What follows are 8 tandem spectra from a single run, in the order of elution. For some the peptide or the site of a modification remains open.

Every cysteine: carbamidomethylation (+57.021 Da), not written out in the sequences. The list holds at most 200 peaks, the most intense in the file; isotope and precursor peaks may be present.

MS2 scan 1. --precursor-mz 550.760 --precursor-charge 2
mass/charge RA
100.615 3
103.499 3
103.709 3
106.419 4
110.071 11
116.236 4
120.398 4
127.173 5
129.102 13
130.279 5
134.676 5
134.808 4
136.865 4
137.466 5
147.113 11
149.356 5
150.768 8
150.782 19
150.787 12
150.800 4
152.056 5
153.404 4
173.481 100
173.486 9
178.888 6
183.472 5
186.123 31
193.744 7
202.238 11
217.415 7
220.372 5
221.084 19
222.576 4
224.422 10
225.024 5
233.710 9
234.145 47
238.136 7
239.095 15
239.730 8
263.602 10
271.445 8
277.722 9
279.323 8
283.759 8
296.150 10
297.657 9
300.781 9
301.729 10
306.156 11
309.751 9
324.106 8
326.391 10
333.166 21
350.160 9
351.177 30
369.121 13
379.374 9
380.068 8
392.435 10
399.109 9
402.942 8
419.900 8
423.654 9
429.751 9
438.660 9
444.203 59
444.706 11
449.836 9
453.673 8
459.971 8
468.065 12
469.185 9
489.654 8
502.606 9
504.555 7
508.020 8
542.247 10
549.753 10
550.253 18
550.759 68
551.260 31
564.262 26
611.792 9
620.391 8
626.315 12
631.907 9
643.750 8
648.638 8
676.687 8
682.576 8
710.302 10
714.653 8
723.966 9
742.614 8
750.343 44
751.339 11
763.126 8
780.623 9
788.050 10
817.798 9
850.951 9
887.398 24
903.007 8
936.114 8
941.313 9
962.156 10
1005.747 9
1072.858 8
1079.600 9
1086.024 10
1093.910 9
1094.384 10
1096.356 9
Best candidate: not identified

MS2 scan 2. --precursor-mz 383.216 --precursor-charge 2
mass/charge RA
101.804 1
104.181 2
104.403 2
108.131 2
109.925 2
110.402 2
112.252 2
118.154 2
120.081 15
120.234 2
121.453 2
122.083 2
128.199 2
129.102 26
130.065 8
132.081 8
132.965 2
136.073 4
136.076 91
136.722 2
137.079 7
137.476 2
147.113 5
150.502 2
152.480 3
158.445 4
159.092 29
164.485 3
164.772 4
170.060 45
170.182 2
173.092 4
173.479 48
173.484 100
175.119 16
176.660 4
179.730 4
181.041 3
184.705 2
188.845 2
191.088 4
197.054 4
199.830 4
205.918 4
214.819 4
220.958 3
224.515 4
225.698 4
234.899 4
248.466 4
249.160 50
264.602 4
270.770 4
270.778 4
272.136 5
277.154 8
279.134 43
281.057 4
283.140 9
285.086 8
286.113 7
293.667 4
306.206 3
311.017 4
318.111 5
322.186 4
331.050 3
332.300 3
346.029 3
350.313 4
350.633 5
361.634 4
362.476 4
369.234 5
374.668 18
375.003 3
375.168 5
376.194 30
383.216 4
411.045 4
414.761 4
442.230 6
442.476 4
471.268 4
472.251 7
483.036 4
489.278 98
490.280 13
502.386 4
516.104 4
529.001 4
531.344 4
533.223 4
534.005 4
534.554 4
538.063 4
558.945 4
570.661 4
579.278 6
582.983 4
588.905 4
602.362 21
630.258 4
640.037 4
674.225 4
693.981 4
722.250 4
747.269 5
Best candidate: YILGSGR
Confidence: unlikely, 30%
Close rivals: another sequence or form [likely, 70%]
Peak assignments: 136.076 (immonium Y) | 137.079 (immonium Y M+1) | 175.119 (y1) | 249.160 (a2) | 277.154 (b2) | 376.194 (y4) | 383.216 (precursor 2+) | 471.268 (y5-H2O) | 472.251 (y5-NH3) | 489.278 (y5) | 490.280 (y5 M+1) | 602.362 (y6)

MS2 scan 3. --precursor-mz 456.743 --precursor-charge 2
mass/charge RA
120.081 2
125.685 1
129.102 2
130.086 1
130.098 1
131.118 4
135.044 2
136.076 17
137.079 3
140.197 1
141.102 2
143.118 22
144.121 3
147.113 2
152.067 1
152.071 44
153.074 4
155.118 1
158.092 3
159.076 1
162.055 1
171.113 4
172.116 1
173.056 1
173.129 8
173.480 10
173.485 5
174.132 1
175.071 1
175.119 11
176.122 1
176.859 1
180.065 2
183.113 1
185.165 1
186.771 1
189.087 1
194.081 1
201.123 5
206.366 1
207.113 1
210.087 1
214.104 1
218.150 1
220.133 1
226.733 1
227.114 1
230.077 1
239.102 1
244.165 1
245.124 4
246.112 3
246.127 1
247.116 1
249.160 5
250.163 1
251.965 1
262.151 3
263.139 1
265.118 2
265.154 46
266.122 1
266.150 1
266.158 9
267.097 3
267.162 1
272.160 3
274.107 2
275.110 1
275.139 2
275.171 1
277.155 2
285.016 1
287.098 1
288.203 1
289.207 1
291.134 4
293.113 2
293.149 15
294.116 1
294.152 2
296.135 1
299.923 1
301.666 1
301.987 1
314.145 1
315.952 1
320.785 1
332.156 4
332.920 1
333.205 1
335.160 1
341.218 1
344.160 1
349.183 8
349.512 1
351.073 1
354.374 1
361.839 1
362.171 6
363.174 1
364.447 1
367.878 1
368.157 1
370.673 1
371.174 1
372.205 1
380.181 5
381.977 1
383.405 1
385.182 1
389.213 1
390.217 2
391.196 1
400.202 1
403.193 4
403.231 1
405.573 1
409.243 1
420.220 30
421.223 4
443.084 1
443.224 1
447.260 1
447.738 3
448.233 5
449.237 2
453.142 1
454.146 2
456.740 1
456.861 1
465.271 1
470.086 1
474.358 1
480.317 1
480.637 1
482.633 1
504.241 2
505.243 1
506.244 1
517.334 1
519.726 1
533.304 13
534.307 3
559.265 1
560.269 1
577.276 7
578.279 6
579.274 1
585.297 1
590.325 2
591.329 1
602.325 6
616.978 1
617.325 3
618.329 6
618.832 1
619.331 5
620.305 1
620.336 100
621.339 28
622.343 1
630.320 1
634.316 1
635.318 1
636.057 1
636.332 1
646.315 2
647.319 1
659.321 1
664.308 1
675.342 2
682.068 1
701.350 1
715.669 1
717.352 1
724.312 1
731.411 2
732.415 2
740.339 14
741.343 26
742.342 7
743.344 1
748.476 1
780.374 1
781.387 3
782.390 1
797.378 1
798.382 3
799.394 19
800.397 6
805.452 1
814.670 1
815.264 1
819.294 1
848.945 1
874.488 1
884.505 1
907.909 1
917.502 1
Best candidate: none found

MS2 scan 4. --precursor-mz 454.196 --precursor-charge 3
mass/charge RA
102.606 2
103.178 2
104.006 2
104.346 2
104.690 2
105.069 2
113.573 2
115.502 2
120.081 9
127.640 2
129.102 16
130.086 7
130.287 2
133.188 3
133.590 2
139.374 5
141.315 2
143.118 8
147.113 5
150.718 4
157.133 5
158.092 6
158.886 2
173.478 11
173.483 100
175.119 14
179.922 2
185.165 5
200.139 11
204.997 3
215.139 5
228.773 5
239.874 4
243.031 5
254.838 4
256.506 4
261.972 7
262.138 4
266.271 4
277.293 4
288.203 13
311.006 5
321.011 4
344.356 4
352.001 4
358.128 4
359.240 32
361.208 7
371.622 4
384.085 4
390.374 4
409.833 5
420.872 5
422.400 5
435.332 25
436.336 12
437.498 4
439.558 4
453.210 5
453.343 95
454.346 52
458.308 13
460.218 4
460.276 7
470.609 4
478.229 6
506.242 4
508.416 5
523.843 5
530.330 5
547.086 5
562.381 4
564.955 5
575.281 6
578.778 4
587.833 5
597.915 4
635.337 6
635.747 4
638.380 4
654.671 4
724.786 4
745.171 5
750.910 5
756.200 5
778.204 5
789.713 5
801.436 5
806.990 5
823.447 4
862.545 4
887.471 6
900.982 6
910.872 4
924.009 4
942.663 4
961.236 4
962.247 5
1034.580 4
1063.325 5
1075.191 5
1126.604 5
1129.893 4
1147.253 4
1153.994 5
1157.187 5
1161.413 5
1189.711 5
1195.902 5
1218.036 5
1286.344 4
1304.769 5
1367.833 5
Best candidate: none found

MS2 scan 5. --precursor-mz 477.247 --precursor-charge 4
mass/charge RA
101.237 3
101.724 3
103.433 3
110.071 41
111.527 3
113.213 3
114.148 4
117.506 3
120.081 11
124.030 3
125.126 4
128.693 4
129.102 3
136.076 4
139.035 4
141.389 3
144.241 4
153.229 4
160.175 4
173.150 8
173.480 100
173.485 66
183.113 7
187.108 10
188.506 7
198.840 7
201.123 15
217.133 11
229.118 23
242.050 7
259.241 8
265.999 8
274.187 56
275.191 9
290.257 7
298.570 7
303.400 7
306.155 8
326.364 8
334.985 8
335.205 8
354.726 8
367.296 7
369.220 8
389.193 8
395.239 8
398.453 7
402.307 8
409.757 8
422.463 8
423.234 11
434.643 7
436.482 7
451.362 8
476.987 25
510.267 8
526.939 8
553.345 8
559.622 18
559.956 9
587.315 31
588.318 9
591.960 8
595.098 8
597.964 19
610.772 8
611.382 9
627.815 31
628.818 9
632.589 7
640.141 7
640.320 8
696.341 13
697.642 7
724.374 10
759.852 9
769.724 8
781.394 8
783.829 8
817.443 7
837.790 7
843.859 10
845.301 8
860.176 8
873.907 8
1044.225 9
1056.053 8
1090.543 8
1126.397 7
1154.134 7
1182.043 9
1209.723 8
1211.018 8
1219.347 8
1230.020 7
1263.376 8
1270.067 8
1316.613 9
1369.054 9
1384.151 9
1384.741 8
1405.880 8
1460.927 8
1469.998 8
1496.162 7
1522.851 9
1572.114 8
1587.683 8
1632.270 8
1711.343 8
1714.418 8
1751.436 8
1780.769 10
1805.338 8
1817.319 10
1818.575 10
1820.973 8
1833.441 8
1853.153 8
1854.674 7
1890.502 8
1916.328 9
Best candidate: unidentified

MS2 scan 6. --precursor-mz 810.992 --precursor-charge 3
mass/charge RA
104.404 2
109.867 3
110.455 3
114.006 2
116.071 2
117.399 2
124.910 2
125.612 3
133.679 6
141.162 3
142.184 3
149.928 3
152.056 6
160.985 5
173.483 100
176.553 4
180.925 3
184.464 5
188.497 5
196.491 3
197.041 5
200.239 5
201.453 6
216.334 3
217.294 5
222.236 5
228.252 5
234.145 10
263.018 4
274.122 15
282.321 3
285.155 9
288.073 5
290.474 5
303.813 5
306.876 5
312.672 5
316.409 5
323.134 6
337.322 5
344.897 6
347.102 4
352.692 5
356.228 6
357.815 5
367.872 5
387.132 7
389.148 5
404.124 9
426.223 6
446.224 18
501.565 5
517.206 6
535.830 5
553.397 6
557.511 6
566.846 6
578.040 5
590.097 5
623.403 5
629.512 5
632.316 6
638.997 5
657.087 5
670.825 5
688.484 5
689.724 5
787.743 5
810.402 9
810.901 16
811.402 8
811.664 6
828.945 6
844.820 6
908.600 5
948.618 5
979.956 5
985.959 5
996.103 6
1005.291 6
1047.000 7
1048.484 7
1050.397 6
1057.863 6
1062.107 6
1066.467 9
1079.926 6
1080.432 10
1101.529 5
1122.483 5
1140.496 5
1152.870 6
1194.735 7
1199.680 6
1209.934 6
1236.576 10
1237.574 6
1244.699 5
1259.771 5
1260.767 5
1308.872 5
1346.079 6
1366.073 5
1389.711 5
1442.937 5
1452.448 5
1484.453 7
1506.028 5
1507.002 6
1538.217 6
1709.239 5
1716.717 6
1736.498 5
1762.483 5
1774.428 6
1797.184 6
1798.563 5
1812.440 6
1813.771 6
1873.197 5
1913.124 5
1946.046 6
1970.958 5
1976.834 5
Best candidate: no reliable match

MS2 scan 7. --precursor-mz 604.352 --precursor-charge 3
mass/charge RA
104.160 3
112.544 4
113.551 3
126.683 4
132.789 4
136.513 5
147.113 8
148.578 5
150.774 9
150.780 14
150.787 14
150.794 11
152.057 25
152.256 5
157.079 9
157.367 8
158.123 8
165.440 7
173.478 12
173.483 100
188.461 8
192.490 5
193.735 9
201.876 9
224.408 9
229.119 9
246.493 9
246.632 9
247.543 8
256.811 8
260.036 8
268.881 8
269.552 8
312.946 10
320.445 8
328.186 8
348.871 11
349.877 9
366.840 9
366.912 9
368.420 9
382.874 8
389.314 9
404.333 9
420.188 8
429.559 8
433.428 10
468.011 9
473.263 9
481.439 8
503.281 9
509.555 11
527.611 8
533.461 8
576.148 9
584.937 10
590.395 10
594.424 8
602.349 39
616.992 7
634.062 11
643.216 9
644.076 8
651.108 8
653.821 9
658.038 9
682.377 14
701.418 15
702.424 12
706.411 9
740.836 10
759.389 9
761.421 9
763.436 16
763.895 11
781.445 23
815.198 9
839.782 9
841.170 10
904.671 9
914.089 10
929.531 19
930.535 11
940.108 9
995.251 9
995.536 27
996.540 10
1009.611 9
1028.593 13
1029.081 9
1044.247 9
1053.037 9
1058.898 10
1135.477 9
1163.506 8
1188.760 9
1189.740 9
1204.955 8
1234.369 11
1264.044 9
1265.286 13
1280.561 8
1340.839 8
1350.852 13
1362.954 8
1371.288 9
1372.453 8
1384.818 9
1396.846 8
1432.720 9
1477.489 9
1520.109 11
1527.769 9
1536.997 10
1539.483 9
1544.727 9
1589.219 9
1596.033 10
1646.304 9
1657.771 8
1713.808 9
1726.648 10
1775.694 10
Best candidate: unassigned
Seems to contain ions of: VPTPTVSVVDLVVQVEK, 3+, precursor 603.68. Ions: 147.113 (y1) | 503.281 (y4) | 602.349 (y5) | 682.377 (b7) | 701.418 (y6) | 781.445 (b8) | 929.531 (y8) | 995.536 (b10) | 1028.593 (y9)

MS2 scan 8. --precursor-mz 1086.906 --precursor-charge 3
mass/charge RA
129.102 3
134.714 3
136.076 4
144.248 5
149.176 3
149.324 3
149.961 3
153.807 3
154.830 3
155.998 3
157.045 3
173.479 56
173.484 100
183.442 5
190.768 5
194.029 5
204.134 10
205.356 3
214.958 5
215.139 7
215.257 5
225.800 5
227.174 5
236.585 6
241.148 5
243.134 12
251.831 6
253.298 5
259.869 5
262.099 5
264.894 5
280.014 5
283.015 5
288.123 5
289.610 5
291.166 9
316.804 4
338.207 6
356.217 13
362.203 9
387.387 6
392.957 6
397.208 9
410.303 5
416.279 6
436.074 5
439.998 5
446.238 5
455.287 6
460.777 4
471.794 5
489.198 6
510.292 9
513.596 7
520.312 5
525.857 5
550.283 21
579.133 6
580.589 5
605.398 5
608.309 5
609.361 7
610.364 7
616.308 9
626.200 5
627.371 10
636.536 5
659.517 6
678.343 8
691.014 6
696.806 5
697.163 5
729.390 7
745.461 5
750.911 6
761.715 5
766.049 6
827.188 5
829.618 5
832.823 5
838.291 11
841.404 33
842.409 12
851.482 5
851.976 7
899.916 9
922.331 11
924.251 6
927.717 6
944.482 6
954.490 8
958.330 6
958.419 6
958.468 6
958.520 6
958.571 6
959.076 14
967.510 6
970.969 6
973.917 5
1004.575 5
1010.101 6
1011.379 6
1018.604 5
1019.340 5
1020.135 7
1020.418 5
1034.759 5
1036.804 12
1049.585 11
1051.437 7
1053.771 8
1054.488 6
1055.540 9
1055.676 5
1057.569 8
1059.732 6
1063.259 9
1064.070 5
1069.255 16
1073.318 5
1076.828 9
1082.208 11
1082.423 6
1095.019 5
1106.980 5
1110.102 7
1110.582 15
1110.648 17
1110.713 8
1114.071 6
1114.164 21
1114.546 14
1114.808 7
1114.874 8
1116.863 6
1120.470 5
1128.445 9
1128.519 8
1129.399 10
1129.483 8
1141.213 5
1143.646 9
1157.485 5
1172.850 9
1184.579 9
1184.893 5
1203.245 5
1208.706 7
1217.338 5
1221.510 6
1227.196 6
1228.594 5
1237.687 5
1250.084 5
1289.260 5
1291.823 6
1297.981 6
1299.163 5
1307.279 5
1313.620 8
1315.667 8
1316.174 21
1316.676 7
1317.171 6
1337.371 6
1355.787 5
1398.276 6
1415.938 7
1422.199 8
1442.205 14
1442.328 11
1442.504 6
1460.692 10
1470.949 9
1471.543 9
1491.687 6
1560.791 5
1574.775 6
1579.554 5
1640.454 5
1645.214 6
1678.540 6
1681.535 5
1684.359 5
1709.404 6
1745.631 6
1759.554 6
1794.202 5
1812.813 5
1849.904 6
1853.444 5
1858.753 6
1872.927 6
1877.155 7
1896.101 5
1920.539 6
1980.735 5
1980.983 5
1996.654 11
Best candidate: not identified
Seems to contain ions of: ELLVTAPGLGQYISGAILFEETLYQSTASGK, 3+, precursor 1086.24. Ions: 204.134 (y2) | 243.134 (b2) | 291.166 (y3) | 356.217 (b3) | 362.203 (y4) | 455.287 (b4) | 550.283 (y6) | 627.371 (b6) | 678.343 (y7) | 841.404 (y8) | 954.490 (y9) | 1055.540 (y10) | 1184.579 (y11) | 1313.620 (y12) | 1460.692 (y13)

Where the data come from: The sample comes from Chlamydomonas reinhardtii. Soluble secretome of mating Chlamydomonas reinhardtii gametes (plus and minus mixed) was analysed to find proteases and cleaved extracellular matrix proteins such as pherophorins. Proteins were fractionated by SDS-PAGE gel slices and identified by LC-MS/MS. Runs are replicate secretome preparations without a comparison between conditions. Digestion of the proteins employed trypsin. Tandem mass spectra were obtained on Orbitrap Fusion by means of HCD fragmentation.